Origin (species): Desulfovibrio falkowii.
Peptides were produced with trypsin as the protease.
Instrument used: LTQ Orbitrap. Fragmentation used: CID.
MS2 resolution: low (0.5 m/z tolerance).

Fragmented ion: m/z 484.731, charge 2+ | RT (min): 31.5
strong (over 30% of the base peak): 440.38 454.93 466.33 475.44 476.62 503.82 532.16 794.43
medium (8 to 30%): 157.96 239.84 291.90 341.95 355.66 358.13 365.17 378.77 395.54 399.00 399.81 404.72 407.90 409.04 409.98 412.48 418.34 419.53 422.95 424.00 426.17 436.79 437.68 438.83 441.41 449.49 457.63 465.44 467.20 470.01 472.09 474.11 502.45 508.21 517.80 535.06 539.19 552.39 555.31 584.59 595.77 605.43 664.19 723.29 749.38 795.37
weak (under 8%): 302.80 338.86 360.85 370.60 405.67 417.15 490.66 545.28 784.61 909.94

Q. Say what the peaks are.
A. {"y_4": 552.39, "b_3": 417.15, "b_4": 532.16, "b_6": 794.43, "precursor-H2O++": 475.44, "b_6 M+1": 795.37}

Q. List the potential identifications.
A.
  RPYDFDR, good, 90%